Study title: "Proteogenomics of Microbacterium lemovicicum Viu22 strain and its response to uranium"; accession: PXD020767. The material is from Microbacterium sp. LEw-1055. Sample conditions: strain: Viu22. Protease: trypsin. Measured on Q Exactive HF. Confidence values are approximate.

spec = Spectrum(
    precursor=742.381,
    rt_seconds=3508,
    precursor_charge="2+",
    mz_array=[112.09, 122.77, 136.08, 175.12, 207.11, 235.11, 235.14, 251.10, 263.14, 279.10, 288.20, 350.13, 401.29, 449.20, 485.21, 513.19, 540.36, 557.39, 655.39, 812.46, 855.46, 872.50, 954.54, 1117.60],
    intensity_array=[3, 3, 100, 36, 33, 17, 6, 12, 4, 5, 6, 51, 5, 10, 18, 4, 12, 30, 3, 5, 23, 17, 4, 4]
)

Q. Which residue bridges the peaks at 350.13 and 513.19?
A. Gap: 163.06 | Match: tyrosine (Y) | Residue mass: 163.06

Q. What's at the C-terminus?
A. R = arginine.

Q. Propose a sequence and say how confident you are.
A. YADYVAEDIRIR 0.99

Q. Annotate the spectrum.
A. 112.09 = imm. R-NH3 | 136.08 = imm. Y | 175.12 = y1+ | 207.11 = a2+ | 235.11 = b2+ | 235.14 = int. YV-CO | 251.10 = int. DY-CO | 263.14 = int. YV | 279.10 = int. DY | 288.20 = y2+ | 350.13 = b3+ | 449.20 = int. ADYV | 485.21 = a4+ | 513.19 = b4+ | 540.36 = y4-NH3+ | 557.39 = y4+ | 655.39 = y5-NH3+ | 855.46 = y7-NH3+ | 872.50 = y7+ | 954.54 = y8-NH3+ | 1117.60 = y9-NH3+

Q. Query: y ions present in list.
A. y1, y2, y4 and y7.

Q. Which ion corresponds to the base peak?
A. m/z 136.08 is due to imm. Y, that is, the immonium ion of tyrosine.